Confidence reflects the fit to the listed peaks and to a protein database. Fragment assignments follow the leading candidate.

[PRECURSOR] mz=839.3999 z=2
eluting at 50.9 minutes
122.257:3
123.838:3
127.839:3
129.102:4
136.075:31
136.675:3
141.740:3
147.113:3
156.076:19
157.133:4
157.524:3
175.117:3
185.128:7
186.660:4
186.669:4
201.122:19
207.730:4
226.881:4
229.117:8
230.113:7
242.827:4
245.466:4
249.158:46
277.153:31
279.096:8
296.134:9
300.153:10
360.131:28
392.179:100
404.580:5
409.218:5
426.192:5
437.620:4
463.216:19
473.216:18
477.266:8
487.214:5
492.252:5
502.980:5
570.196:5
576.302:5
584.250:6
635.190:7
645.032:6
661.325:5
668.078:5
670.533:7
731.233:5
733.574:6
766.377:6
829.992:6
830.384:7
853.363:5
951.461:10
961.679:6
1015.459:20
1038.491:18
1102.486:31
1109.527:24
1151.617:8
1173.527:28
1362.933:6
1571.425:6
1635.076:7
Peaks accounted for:
y1	156.076
y3	360.131
y4	473.216
y7	830.384
y9	1015.459
y10	1102.486
y11	1173.527
b2	277.153
b3	392.179
b5	576.302
y3-CH4SO	296.134
y4-CH4SO	409.218
y5-NH3	584.250
y7-CH4SO	766.377
y9-CH4SO	951.461
y10-CH4SO	1038.491
y11-CH4SO	1109.527
a2	249.158
int IA-CO	157.133
int IA	185.128
int DI-CO	201.122
int DI	229.117
int QT	230.113
int YD	279.096
int DIA	300.153
int YDIA	463.216
Y immonium	136.075
Ranking: {"LYDIASGQTQQIGM[Oxidation]H": "99%"}
Modified residues: oxidation on M14 | Explained intensity: 75% | Source protein: mRNA export factor GLE2 (GLE2, P40066) | Protein positions: 106-120 | Precursor neutral mass: 1676.785 Da | Residues the ladder does not order: L1-Y2, G7-Q8, T9-Q11, G13-M14

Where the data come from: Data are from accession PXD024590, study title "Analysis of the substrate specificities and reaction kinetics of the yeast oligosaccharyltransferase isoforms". The sample under study is from Saccharomyces cerevisiae. Sample conditions: strain: BY4742 derivative; material: purified oligosaccharyltransferase complex; genotype: OST3 complex only (ost6 deletion, OST3 overexpression, OST4-1D4 tag); extract: tryptic peptides, EndoH deglycosylated. Proteins were subjected to digestion with trypsin. MS instrument: Q Exactive | fragmentation: HCD.